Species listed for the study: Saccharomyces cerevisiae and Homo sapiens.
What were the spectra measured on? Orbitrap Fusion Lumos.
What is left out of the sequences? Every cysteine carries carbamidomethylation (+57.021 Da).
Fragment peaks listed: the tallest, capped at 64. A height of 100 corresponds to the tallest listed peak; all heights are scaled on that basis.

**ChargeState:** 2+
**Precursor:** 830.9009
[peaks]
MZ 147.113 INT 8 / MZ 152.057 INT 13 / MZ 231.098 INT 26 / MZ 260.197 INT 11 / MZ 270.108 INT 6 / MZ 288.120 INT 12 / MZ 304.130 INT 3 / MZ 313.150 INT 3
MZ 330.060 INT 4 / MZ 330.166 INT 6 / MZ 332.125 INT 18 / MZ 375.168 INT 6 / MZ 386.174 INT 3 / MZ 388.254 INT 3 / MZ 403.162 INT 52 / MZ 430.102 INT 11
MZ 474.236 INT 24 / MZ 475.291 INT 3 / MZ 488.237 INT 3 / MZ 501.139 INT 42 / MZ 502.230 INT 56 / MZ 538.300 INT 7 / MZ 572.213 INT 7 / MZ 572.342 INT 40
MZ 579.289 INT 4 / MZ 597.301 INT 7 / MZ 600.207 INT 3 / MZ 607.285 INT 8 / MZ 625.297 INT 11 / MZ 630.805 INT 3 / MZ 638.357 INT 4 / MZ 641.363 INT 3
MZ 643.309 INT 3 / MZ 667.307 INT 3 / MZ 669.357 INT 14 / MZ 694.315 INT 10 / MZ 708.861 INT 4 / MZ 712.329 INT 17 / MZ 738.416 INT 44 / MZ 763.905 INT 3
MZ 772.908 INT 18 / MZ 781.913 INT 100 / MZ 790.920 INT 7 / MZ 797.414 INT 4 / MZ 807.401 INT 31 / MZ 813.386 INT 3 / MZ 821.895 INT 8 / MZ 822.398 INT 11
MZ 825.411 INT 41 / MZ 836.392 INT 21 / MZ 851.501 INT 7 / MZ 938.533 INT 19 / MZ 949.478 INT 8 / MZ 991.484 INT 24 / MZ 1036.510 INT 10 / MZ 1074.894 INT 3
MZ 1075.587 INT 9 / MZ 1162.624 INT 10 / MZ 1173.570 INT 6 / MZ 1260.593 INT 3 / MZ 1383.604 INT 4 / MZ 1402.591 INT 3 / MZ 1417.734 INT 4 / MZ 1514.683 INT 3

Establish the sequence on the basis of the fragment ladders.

The neutral mass calculated from the precursor m/z 830.9009 and charge 2+ is 1659.787 Da.

We read the y series from the C-terminus, starting from water plus a proton (19.018):
y1 147.113: +128.095 = K
y2 260.197: +113.084 = L/I
y3 388.254: +128.057 = Q
y4 475.291: +87.037 = S
y5 572.342: +97.051 = P
y? 836.392: +264.050 = a gap that this step does not resolve
y? 949.478: +113.086 = L/I
y? 1036.510: +87.032 = S
y? 1173.570: +137.060 = H
y? 1260.593: +87.023 = S
The gap from the last y ion to the whole peptide (MH+) is 400.20, which corresponds to a gap that this step does not resolve

b series, read from the N-terminus, starting from a proton (1.007):
b? 288.120: +287.113 = a gap (could be T + W, in either order)
b? 488.237: +200.117 = a gap (could be L/I + S, or T + V, in either order)
b? 625.297: +137.060 = H
b? 712.329: +87.032 = S
b? 825.411: +113.082 = L/I
b? 1514.683: +689.272 = a gap that this step does not resolve
From the final b ion to the full peptide (MH+, water subtracted): 128.10 = K

b 288.120 plus y 1260.593 differs from the neutral mass plus two protons by 113.09 = L/I

From these steps alone: <287.113>LSHSL<264.050>PSQLK. L = Leu or Ile.

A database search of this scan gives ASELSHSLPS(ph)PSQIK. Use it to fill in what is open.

ASE weighs 287.112, for the gap of 287.113.
PS(ph) weighs 264.051, for the gap of 264.050.
Peptide mass: 1659.787 Da (calculated).

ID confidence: 0.99
Annotated peaks: 147.113 -> y1 | 260.197 -> y2 | 388.254 -> y3 | 475.291 -> y4 | 572.342 -> y5 | 836.392 -> y7 | 949.478 -> y8 | 1036.510 -> y9 | 1173.570 -> y10 | 1260.593 -> y11 | 630.805 -> y11++ | 288.120 -> b3 | 488.237 -> b5 | 625.297 -> b6 | 712.329 -> b7 | 825.411 -> b8 | 1514.683 -> b14 | 641.363 -> y6-H3PO4 | 738.416 -> y7-H3PO4 | 851.501 -> y8-H3PO4 | 938.533 -> y9-H3PO4 | 1075.587 -> y10-H3PO4 | 538.300 -> y10-H3PO4++ | 1162.624 -> y11-H3PO4 | 638.357 -> y12-H3PO4++ | 270.108 -> b3-H2O | 607.285 -> b6-H2O | 694.315 -> b7-H2O | 807.401 -> b8-H2O | 991.484 -> b10-H3PO4 | 1383.604 -> b13-H2O | 708.861 -> b14-H3PO4++ | 597.301 -> a6 | 797.414 -> a8 | 781.913 -> precursor-H3PO4++ | 821.895 -> precursor-H2O++ | 313.150 -> internal PSQ | 330.166 -> internal SEL | 822.398 -> precursor-H2O++ isotope